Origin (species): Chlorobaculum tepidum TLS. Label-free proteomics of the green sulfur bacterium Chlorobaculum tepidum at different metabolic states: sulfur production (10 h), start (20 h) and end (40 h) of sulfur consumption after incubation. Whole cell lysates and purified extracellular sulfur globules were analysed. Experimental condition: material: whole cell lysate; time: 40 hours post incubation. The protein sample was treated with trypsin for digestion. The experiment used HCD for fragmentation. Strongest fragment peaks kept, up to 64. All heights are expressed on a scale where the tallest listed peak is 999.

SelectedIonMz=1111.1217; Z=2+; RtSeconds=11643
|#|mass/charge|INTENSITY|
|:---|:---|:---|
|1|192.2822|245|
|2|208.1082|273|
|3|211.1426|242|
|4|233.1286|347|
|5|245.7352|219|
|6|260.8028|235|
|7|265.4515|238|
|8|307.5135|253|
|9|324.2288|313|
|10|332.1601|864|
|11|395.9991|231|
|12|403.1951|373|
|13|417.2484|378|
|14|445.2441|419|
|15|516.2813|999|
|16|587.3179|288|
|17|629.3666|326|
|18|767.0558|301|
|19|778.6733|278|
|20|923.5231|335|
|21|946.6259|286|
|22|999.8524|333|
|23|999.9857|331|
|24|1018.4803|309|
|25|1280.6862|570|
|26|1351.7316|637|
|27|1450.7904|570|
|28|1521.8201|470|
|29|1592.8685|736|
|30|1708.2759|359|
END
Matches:
1) PYAIAIAAVAGNVSHLLLDGQK 90%
Formula: C101H165N27O29 | Calculated mass: 2220.2267 Da | Intensity explained: 57% | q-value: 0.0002 | Taxon: Chlorobaculum tepidum | Precursor neutral mass: 2220.229 Da | Stretches of unproven order: P1-A3, G11-S14, H15-K22
Ion assignments:
- 923.5231: y_8
- 1280.6862: y_12
- 1351.7316: y_13 +A
- 1450.7904: y_14 +V
- 1521.8201: y_15 +A
- 1592.8685: y_16 +A
- 332.1601: b_3 +PYA
- 445.2441: b_4 +I
- 516.2813: b_5 +A
- 629.3666: b_6 +I
- 233.1286: a_2
- 417.2484: a_4